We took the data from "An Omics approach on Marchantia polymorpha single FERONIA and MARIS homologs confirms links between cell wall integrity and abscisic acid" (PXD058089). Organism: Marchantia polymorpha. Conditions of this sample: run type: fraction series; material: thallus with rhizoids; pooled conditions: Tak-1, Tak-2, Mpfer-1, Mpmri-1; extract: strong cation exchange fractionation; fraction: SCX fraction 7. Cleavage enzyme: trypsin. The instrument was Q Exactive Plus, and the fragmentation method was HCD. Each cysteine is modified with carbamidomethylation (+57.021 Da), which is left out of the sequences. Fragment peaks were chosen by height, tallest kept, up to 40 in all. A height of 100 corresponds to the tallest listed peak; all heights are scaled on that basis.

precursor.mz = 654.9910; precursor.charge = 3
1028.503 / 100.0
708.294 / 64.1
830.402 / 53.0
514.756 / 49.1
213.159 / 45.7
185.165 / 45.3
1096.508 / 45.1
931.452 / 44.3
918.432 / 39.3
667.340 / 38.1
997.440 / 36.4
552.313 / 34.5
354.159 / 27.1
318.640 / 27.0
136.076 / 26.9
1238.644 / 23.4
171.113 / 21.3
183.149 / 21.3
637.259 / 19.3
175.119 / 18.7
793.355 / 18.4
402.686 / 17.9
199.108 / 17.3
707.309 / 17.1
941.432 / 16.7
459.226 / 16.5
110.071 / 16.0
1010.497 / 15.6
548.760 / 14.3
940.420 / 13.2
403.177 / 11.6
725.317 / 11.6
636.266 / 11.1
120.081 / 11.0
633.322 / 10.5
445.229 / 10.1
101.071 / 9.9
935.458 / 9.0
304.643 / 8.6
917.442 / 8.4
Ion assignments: 175.119 is y1 | 552.313 is y4 | 667.340 is y5 | 830.402 is y6 | 931.452 is y7 | 1028.503 is y8 | 514.756 is y8 2+ | 1238.644 is y10 | 725.317 is b7 | 935.458 is b9 | 1010.497 is y8-H2O | 637.259 is b6-NH3 | 318.640 is b6-H2O 2+ | 707.309 is b7-H2O | 708.294 is b7-NH3 | 354.159 is b7-H2O 2+ | 402.686 is b8-H2O 2+ | 403.177 is b8-NH3 2+ | 917.442 is b9-H2O | 918.432 is b9-NH3 | 459.226 is b9-H2O 2+ | 101.071 is a1 | 171.113 is int(PT-CO) | 199.108 is int(PT) | 110.071 is immonium H | 136.076 is immonium Y
Best candidate: QGETTHAPLPTYDTYLR (90%)
Modifications: none; Elemental formula: C87H131N23O29; Monoisotopic mass: 1961.9483 Da; Error: +1.5 ppm; Protein match: Phosphatidic acid phosphatase type 2/haloperoxidase domain-containing protein (AXG93_909s1160, A0A176VHM0); Organism: Marchantia polymorpha; Precursor neutral mass: 1961.951 Da; Residues the ladder does not order: Q1-A7, P8-L9, T14-L16